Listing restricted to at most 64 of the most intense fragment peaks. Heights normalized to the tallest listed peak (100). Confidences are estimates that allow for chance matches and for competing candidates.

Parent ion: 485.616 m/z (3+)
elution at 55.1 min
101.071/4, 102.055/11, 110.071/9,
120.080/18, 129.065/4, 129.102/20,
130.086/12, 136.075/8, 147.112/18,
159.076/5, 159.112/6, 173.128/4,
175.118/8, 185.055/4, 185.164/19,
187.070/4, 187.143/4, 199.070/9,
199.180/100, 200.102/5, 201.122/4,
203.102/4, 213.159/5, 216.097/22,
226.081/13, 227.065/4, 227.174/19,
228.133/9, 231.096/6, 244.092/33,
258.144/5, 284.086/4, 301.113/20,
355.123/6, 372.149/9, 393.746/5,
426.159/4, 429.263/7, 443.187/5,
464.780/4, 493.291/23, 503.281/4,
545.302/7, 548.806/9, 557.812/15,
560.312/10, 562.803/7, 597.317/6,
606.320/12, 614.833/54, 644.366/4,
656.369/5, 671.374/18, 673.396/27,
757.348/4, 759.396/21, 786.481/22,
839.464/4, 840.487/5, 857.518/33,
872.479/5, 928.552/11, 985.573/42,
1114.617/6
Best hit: IINEGAAILRQEK, very high
Calculated monoisotopic mass: 1453.8253 Da
Explained intensity: 76%
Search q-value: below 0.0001
Order not shown by the fragments: R10-E12
Marked peaks: 101.071 (immonium Q), 102.055 (immonium E), 129.065 (internal-GA), 129.102 (y1-H2O), 130.086 (y1-NH3), 147.112 (y1), 159.076 (internal-EG-CO), 187.070 (internal-EG), 199.180 (a2), 200.102 (internal-GAA), 216.097 (internal-NE-CO), 226.081 (internal-NE-H2O), 227.174 (b2), 228.133 (internal-IN), 244.092 (internal-NE), 258.144 (y2-H2O), 301.113 (internal-NEG), 372.149 (internal-NEGA), 393.746 (y6^2), 429.263 (y7^2), 464.780 (y8^2), 493.291 (y9^2), 548.806 (y10-H2O^2), 557.812 (y10^2), 560.312 (y4), 606.320 (y11-NH3^2), 614.833 (y11^2), 656.369 (y5-NH3), 671.374 (y12^2), 673.396 (y5), 786.481 (y6), 840.487 (y7-NH3), 857.518 (y7), 928.552 (y8), 985.573 (y9), 1114.617 (y10)

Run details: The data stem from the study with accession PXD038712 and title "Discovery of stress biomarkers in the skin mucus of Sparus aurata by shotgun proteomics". The biological material was derived from Sparus aurata. Conditions of this sample: material: skin mucus; treatment: hypoxia. Protease used: trypsin. Measurements were performed with Q Exactive as the instrument.